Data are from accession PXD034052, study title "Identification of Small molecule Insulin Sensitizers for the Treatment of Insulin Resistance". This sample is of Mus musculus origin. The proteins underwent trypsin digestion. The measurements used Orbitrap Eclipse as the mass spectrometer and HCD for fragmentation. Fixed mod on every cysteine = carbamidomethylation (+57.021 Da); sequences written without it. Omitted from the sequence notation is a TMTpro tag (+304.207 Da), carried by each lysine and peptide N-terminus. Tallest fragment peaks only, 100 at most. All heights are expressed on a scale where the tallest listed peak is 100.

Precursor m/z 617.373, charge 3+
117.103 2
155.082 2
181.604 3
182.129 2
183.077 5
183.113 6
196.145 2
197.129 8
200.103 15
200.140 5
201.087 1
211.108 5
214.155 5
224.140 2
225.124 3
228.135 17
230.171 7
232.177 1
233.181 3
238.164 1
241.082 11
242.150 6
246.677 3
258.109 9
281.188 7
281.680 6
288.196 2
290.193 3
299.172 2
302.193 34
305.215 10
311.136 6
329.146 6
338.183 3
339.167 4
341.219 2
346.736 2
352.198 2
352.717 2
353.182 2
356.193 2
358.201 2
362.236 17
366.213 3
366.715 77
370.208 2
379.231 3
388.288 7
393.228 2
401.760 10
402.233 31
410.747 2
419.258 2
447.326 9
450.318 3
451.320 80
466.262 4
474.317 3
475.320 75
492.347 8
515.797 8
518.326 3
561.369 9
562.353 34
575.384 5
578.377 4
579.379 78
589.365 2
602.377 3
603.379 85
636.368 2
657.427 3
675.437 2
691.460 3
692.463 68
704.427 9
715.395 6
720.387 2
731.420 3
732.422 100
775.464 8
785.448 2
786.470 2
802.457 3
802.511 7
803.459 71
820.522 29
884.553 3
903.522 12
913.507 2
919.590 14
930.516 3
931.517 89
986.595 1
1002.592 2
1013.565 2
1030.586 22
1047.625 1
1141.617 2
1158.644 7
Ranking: {"GIQEAQVQLQK": "99%"}
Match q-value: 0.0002
Species: Mus musculus
Measured neutral mass: 1849.097 Da
Stretches of unproven order: none
Peaks accounted for:
183.077: internal EA-H2O
200.103: internal AQ
200.140: internal QV-CO
201.087: internal EA
214.155: internal IQ-CO
228.135: internal QV
242.150: internal IQ
258.109: internal QE
281.680: y2-NH3(2+)
290.193: y2(2+)
299.172: internal AQV
305.215: intact tag
311.136: internal QEA-H2O
329.146: internal QEA
341.219: internal VQL
346.736: y3(2+)
356.193: internal QVQ
362.236: b1
370.208: internal QLQ
447.326: a2
451.320: y1
475.320: b2
561.369: y2-H2O
562.353: y2-NH3
575.384: a3
579.379: y2
603.379: b3
675.437: y3-NH3
692.463: y3
704.427: a4
715.395: b4-NH3
732.422: b4
775.464: a5
785.448: b5-H2O
802.511: y4-H2O
803.459: b5
820.522: y4
903.522: a6
913.507: b6-H2O
919.590: y5
931.517: b6
1002.592: a7
1013.565: b7-NH3
1030.586: b7
1141.617: b8-NH3
1158.644: b8